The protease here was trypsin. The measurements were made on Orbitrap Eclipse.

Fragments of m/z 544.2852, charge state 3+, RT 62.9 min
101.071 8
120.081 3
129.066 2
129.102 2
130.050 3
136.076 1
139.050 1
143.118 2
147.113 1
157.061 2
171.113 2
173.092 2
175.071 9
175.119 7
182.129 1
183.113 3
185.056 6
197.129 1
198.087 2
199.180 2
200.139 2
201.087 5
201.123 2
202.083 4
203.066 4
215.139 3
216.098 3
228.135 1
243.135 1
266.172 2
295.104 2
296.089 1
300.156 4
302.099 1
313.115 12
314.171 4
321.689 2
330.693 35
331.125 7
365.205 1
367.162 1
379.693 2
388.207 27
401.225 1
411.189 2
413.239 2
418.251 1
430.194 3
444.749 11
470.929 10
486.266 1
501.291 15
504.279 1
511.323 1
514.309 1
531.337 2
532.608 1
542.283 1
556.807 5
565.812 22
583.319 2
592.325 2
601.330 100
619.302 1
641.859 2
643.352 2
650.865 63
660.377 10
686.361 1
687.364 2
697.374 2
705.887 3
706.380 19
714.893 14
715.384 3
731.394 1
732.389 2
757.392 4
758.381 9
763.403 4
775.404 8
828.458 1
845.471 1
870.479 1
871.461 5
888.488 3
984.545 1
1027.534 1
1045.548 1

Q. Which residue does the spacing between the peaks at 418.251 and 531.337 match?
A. Gap of 113.086 observed, consistent with residue mass 113.084 for leucine or isoleucine (L/I).

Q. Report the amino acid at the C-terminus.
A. Arginine, i.e. R.

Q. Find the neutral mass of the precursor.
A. 1629.834 Da. Working: subtract the proton mass 1.00728 from the m/z, then multiply by 3.

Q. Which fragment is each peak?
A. y(1) = 175.12, y(3) = 418.25, y(4) = 531.34, y(4)++ = 266.17, y(5) = 660.38, y(5)++ = 330.69, y(6) = 775.40, y(6)++ = 388.21, y(7) = 888.49, y(7)++ = 444.75, y(8)++ = 501.29, y(9)++ = 565.81, y(10)++ = 601.33, y(11)++ = 650.87, y(12)++ = 714.89, b(2) = 203.07, b(3) = 331.13, b(4) = 430.19, y(3)-NH3 = 401.23, y(4)-NH3 = 514.31, y(5)-NH3 = 643.35, y(5)-H2O++ = 321.69, y(6)-H2O = 757.39, y(6)-NH3 = 758.38, y(6)-NH3++ = 379.69, y(7)-H2O = 870.48, y(7)-NH3 = 871.46, y(8)-NH3 = 984.55, y(9)-H2O++ = 556.81, y(10)-H2O++ = 592.33, y(11)-H2O++ = 641.86, y(12)-H2O++ = 705.89, y(12)-NH3++ = 706.38, b(2)-H2O = 185.06, b(3)-H2O = 313.12, a(2) = 175.07, int(VA-CO) = 143.12, int(VA) = 171.11, int(AE-CO) = 173.09, int(IS-H2O) = 183.11, int(SQ-H2O) = 198.09, int(QV-CO) = 200.14, int(AE) = 201.09, int(IS) = 201.12, int(EI-CO) = 215.14, int(SQ) = 216.10, int(QV) = 228.14, int(EI) = 243.14, int(VAE) = 300.16, int(AEI) = 314.17, int(VAEI) = 413.24, int(EISR) = 486.27, imm Q = 101.07

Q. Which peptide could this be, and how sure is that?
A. DSQVAEILN(+0.98)EISRR
Match confidence: confident

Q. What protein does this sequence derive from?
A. Nudix hydrolase domain-containing protein (KIW84_052770, A0A9D4W1M1, Pisum sativum), residues 189 to 202 (shared; other genes: 5).

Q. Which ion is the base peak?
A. Assignment for m/z 601.330: y(10)++, i.e. the last 10 residues (AEILNEISRR), charge 2+.